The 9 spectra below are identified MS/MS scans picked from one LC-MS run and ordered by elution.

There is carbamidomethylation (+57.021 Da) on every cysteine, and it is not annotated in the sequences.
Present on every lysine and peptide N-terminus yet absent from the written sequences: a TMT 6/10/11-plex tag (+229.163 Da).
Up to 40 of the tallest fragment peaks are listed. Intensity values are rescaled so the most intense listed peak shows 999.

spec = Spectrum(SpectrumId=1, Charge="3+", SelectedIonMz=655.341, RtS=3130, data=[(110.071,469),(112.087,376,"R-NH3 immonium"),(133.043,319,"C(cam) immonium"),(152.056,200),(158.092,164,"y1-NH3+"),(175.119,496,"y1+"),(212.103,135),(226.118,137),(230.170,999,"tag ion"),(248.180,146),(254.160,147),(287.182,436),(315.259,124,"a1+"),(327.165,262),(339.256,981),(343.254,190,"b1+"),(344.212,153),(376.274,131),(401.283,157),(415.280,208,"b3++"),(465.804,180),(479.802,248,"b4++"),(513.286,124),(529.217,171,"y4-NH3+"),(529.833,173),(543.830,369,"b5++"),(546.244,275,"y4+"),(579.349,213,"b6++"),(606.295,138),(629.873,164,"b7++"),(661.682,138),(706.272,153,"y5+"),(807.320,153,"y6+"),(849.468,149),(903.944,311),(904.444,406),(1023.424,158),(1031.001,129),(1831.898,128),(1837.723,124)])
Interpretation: LKEEQATCPNCR
Probability correct: 0.99
Close rivals: n/a
Formula: C75[13C]8H140N22[15N]2O26S2; Calculated monoisotopic mass: 1963.0021 Da; Matched intensity: 46%; Bonds covered: 8 of 11; Source protein: Zinc finger TRAF-type-containing protein 1 (Zftraf1, P0DW87); Precursor neutral mass: 1963.001 Da

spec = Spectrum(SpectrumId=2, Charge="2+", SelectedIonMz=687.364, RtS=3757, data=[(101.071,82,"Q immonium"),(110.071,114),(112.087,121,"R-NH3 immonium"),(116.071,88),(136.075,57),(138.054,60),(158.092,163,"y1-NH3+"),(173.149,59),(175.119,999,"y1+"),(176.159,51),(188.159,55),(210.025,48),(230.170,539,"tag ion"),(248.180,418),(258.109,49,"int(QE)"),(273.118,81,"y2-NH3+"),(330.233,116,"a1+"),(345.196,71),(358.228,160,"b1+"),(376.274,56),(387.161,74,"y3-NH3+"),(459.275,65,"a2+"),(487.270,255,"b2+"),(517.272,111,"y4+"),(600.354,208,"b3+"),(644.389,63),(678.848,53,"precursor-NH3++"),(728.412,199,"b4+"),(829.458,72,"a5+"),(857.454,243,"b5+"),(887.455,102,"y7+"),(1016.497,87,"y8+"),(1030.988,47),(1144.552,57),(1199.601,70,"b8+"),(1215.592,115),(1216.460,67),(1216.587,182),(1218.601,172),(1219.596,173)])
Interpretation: QELQELNDR
Probability correct: 0.99
Close rivals: n/a
Formula: C54[13C]4H97N16[15N]O21; Calculated monoisotopic mass: 1372.7149 Da; Matched intensity: 66%; Bonds covered: 6 of 8; Source protein: Peripherin (Prph, P15331); Precursor neutral mass: 1372.713 Da

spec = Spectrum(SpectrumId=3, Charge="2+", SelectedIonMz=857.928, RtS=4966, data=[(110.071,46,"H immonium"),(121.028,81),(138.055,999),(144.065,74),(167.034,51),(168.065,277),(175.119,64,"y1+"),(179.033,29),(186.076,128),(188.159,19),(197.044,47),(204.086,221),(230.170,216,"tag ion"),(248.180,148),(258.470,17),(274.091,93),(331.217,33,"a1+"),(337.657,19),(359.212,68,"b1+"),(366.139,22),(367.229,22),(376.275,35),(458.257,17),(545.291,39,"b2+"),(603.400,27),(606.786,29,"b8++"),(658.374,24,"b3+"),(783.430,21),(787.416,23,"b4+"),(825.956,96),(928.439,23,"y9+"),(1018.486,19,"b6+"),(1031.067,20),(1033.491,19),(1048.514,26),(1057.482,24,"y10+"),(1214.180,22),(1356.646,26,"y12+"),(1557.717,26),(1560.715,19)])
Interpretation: EWIECAHGIGGTR
Probability correct: 0.90
Close rivals: n/a
Formula: C71[13C]4H116N21[15N]O22S; Calculated monoisotopic mass: 1713.8460 Da; Matched intensity: 20%; Bonds covered: 7 of 12; Source protein: NADH dehydrogenase [ubiquinone] iron-sulfur protein 5 (Ndufs5, Q99LY9); Precursor neutral mass: 1713.841 Da

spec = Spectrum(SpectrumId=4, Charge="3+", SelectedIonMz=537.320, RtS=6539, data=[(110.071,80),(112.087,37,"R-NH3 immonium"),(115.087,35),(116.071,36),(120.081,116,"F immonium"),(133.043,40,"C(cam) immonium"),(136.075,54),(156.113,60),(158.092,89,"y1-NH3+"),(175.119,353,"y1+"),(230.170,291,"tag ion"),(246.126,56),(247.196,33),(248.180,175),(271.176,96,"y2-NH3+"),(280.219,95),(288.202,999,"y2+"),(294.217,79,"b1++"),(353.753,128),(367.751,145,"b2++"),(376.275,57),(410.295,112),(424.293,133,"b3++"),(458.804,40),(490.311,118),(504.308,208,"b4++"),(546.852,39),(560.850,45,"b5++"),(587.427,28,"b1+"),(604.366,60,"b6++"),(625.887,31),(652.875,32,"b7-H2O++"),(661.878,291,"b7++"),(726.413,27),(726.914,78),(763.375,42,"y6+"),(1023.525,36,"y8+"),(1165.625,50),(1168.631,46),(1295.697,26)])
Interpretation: KFICISDLR
Probability correct: 0.99
Close rivals: n/a
Formula: C67[13C]8H126N16[15N]2O18S; Calculated monoisotopic mass: 1608.9427 Da; Matched intensity: 69%; Bonds covered: 8 of 8; Source protein: Pre-mRNA-processing-splicing factor 8 (Prpf8, Q99PV0); Precursor neutral mass: 1608.938 Da

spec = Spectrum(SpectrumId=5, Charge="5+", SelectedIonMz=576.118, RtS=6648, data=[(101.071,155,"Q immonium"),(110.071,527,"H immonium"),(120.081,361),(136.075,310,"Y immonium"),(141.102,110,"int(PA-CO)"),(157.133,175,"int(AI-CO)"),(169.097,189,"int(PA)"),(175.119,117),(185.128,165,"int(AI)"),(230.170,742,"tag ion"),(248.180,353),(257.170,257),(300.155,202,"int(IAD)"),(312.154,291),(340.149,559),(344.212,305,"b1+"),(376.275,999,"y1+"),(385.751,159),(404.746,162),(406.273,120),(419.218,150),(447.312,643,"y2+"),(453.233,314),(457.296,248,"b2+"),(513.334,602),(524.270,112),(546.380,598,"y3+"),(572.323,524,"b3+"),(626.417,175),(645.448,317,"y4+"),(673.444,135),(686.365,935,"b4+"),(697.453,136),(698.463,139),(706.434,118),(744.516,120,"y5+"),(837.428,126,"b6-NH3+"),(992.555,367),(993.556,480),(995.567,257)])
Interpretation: NIDNPAIADIYTEHAHQVVVAK
Probability correct: 0.90
Close rivals: n/a
Formula: C123[13C]8H208N32[15N]2O38; Calculated monoisotopic mass: 2875.5598 Da; Matched intensity: 58%; Bonds covered: 9 of 21; Source protein: WD repeat-containing protein 1 (Wdr1, O88342); Precursor neutral mass: 2875.554 Da

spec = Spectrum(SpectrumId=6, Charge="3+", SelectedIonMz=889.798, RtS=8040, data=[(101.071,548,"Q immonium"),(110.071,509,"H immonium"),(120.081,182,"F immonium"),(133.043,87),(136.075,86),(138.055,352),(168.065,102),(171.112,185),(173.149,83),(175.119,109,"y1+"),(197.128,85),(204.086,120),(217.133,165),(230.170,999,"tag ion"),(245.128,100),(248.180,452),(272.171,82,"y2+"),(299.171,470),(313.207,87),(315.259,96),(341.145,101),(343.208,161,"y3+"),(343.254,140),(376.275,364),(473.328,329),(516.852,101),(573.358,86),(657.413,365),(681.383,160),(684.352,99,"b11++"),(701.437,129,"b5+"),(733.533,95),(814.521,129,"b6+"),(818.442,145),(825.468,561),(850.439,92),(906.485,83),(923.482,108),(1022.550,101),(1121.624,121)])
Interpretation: GLVTTLHEGDDFGQLALVNDAPR
Probability correct: 0.85
Close rivals: n/a
Formula: C114[13C]4H188N31[15N]O38; Calculated monoisotopic mass: 2666.3867 Da; Matched intensity: 35%; Bonds covered: 6 of 22; Source protein: Rap guanine nucleotide exchange factor 3 (Rapgef3, Q8VCC8); Precursor neutral mass: 2666.372 Da

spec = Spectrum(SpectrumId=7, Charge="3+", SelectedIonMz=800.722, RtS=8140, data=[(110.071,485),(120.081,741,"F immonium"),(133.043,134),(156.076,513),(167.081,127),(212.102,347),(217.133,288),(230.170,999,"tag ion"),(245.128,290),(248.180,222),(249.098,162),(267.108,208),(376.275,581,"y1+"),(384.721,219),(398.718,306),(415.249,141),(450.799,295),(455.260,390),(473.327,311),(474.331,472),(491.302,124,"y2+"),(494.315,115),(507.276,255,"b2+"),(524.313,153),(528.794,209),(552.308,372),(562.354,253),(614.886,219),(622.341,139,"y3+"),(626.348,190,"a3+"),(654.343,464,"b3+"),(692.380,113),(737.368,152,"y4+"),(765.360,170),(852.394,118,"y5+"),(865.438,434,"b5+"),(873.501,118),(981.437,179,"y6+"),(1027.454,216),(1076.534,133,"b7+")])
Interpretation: YNFPNPNPFVEDDMDK
Probability correct: 0.99
Close rivals: n/a
Formula: C103[13C]8H160N22[15N]2O33S; Calculated monoisotopic mass: 2399.1509 Da; Matched intensity: 40%; Bonds covered: 10 of 15; Source protein: Eukaryotic translation initiation factor 3 subunit D (Eif3d, O70194); Precursor neutral mass: 2399.144 Da

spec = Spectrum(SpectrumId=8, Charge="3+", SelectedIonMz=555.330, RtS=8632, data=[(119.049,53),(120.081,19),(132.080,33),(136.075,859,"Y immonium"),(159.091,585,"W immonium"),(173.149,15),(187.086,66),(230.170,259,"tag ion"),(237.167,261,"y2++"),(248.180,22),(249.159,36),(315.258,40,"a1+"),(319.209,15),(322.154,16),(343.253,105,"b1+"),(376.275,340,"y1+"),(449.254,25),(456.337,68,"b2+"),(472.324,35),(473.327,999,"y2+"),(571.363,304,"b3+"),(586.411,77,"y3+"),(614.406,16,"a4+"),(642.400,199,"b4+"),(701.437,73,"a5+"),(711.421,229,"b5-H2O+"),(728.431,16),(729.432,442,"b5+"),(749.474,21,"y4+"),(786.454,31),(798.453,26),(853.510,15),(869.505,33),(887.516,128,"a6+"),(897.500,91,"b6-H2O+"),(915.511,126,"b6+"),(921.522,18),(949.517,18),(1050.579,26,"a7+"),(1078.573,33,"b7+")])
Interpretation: LLDASWYLPK
Probability correct: 0.99
Close rivals: n/a
Formula: C75[13C]8H128N14[15N]2O19; Calculated monoisotopic mass: 1662.9751 Da; Matched intensity: 91%; Bonds covered: 9 of 9; Source protein: 3-mercaptopyruvate sulfurtransferase (Mpst, Q99J99); Precursor neutral mass: 1662.968 Da

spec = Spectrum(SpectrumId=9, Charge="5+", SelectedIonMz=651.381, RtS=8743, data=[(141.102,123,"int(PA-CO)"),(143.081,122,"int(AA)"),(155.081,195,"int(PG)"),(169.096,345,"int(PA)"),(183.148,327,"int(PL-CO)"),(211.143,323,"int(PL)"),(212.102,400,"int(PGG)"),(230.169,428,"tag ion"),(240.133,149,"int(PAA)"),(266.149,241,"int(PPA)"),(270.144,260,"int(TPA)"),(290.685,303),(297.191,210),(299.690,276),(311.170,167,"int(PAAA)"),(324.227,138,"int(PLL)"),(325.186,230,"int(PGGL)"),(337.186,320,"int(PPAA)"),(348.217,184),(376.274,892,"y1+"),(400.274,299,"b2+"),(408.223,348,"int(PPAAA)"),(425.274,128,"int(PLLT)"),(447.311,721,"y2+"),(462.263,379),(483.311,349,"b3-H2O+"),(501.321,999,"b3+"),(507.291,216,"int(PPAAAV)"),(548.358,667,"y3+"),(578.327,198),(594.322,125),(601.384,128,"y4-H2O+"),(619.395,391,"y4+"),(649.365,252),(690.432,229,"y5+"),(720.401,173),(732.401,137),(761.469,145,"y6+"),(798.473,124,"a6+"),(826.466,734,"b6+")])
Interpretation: AVTPPMPLLTPATPGGLPPAAAVAAAAATAK
Probability correct: 0.90
Close rivals: n/a
Formula: C143[13C]8H252N34[15N]2O40S; Calculated monoisotopic mass: 3251.8721 Da; Matched intensity: 82%; Bonds covered: 9 of 30; Source protein: Poly(U)-binding-splicing factor PUF60 (Puf60, Q3UEB3); Precursor neutral mass: 3251.869 Da

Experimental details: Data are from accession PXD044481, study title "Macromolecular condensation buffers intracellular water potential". Sample from Mus musculus. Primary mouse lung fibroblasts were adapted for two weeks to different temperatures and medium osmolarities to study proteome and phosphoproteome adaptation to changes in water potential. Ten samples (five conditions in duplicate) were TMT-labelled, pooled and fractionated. Conditions of this sample: material: primary lung fibroblasts; tmt channels: control, hypoosmotic, hyperosmotic, low temperature, high temperature (duplicates) mixed in one run. Enzymatic digestion was performed using trypsin. Setup: Q Exactive, HCD.